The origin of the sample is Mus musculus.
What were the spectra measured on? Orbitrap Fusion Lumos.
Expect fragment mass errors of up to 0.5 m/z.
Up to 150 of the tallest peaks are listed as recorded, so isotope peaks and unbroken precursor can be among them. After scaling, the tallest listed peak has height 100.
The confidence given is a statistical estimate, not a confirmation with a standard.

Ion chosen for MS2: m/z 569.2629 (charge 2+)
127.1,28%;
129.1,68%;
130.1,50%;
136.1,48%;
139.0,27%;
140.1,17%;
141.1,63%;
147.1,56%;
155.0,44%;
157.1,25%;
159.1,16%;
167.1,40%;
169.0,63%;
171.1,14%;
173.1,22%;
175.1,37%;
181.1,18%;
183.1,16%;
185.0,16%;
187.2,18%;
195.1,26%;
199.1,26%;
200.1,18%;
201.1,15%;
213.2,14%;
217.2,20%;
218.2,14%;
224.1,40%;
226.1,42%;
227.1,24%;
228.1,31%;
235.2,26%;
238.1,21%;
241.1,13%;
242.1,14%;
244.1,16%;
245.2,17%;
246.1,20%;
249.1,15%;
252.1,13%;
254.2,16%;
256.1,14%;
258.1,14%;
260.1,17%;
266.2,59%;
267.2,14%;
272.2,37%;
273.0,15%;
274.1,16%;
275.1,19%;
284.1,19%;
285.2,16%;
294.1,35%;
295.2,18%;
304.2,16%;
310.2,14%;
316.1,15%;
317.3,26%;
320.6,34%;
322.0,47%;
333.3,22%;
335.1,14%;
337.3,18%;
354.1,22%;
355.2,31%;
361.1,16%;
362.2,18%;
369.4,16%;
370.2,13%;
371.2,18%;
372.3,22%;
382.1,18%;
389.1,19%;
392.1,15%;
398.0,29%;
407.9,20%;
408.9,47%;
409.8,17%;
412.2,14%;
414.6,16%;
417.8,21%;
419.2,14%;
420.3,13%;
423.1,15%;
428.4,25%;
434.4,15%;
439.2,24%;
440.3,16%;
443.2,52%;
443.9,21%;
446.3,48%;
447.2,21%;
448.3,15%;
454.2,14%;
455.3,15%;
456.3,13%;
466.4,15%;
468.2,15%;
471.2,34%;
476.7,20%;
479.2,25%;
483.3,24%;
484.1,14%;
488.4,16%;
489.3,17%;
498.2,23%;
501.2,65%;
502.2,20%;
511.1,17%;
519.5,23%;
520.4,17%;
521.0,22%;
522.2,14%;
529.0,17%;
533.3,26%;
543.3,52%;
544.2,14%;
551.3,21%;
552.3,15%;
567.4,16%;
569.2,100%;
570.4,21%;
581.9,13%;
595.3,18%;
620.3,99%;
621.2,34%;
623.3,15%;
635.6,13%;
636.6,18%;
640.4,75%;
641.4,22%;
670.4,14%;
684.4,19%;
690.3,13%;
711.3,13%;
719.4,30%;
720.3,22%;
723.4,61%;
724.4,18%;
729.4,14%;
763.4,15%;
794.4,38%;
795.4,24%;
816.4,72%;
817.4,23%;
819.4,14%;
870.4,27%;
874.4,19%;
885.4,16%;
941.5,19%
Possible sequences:
* GPS(+79.97)PVSSEGIK, 0.99
Modifications: phosphorylation on S3
Formula: C45H77N12O20P
Calculated monoisotopic mass: 1136.5115 Da
Bond coverage: 9 of 10
Protein: Solute carrier family 12 member 5 (Slc12a5, Q91V14)
Protein's organism: Mus musculus
Neutral mass: 1136.511 Da
Annotated peaks:
* 127.1 = a(2)
* 147.1 = y(1)
* 155.0 = b(2)
* 224.1 = b(3)-H3PO4
* 242.1 = y(2)-H2O
* 260.1 = y(2)
* 294.1 = a(3)
* 317.3 = y(3)
* 322.0 = b(3)
* 408.9 = y(8)++
* 443.2 = y(9)-H3PO4++
* 446.3 = y(4)
* 533.3 = y(5)
* 620.3 = y(6)
* 621.2 = y(6) isotope
* 719.4 = y(7)
* 816.4 = y(8)
* 817.4 = y(8) isotope